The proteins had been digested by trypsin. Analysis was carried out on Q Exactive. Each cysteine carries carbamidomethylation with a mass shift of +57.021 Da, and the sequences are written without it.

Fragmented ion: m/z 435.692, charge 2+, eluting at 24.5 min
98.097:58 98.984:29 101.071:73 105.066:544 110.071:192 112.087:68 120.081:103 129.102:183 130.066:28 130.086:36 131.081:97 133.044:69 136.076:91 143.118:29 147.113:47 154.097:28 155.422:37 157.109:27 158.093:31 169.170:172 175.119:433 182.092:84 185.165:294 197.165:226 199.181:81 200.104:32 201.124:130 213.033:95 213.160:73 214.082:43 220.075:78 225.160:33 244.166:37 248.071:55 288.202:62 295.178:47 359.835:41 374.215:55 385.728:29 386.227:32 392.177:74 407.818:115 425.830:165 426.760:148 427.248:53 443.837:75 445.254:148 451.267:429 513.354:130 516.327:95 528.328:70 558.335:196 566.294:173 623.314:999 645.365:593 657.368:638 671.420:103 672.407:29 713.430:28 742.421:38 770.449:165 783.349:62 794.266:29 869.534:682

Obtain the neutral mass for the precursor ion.
First m/z − 1.00728, then × 2: 869.369 Da.

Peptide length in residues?
Number of residues: 7.

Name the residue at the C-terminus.
Arginine, symbol R.

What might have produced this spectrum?
SCGDYLR
Estimated confidence: 99%

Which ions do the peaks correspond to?
y1 175.12
y2 288.20
y3 451.27
y4 566.29
y5 623.31
y6 783.35
y6^2 392.18
b2 248.07
y1-H2O 157.11
y1-NH3 158.09
a2 220.08
immonium R-NH3 112.09
immonium C(cam) 133.04
immonium Y 136.08

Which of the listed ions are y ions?
y1, y2, y3, y4, y5 and y6.

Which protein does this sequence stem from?
Keratin-associated protein 13-2 (KRTAP13-2, Q52LG2), residues 14 to 20.